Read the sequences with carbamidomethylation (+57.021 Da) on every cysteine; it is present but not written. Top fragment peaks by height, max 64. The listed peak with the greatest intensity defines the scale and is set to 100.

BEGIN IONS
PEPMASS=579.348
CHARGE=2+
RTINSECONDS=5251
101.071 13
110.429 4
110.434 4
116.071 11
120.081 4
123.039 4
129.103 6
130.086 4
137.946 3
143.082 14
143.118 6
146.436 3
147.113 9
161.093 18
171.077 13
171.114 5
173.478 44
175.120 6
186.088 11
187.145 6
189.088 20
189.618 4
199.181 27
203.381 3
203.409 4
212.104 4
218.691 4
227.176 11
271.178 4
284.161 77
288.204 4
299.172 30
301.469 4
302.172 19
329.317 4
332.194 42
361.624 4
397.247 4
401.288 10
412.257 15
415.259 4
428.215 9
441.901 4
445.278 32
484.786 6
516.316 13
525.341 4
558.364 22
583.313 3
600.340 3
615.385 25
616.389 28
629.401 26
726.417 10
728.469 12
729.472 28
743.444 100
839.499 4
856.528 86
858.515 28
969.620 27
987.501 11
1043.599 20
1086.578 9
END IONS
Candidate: STLLNALIGQK
Confidence: confident, 99%
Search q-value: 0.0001
Organism: Nitratidesulfovibrio vulgaris
Observed mass: 1156.681 Da
Order taken from the database: S1-T2, G9-Q10
Peak labels:
imm(Q)	101.071
y1-H2O	129.103
y1-NH3	130.086
y1	147.113
a2	161.093
b2-H2O	171.077
int(NA)	186.088
b2	189.088
int(LL-CO)	199.181
int(LL)	227.176
b3-H2O	284.161
b3	302.172
y3	332.194
b4-H2O	397.247
int(LLNA)	412.257
b4	415.259
y4	445.278
y5	558.364
b6-NH3	583.313
b6	600.340
y6	629.401
y7-NH3	726.417
y7	743.444
y8-NH3	839.499
y8	856.528
y9	969.620
Likely also present: LGQEIVDILR [z=2] - b2 171.114, y1 175.120, y2 288.204, b3 299.172, y3 401.288, b4 428.215, y4 516.316, y5 615.385, y6 728.469

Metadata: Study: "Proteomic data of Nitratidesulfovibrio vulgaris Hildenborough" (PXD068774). Taxonomy: Nitratidesulfovibrio vulgaris str. Hildenborough. Conditions of this sample: strain: Hildenborough DSM 644; material: whole cell pellet; treatment: no sulfamethoxazole; dose: 0 µM; medium: hydrogen, acetate, sulfate; time: day 31, late stationary phase; extract: tryptic digest of crude extract. The proteins were cleaved with trypsin. The instrument was Orbitrap Fusion, and the fragmentation method was HCD.